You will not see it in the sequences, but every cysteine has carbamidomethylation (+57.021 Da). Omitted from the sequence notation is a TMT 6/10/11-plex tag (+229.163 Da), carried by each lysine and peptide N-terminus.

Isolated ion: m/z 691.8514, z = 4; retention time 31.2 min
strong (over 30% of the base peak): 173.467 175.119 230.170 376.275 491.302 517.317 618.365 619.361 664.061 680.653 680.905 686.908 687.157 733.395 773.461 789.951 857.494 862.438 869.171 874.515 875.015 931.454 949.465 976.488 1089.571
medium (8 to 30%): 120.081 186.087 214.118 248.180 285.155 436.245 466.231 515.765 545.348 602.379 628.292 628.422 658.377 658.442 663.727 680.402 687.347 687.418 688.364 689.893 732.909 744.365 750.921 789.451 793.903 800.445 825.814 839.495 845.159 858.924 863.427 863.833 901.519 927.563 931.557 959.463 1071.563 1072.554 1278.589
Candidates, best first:
* SSLTDESVDDLANVLNQDQDK (prob. 99%)
Mods: only the fixed ones; Chemical formula: C109[13C]8H192N28[15N]2O46; Precursor mass error: -1.8 ppm; Matched intensity: 43%; Species: Chaetomium thermophilum; Observed mass: 2763.376 Da; Stretches of unproven order: S1-L3, L11-V14, N16-D18
Assigned peaks: 230.170 is intact tag, 285.155 is int ANV, 376.275 is y1, 491.302 is y2, 517.317 is b3, 618.365 is b4, 619.361 is y3, 687.347 is precursor-H2O(4+), 733.395 is b5, 858.924 is y13(2+), 862.438 is b6, 931.454 is b7-H2O, 949.465 is b7, 959.463 is y6-NH3, 976.488 is y6, 1071.563 is y7-H2O, 1072.554 is y7-NH3, 1089.571 is y7, 1278.589 is b10

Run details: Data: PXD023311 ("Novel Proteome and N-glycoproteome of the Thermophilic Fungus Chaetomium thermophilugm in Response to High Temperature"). The sample analysed here came from Thermochaetoides thermophila. Sample details: strain: CGMCC 3.17990; material: mycelium; medium: CCM medium; time: 3 days growth; temperature: 30, 50 and 55 °C mixed in one TMT set; fraction: 4. Peptides were produced with trypsin as the protease. Instrument: Q Exactive Plus, HCD.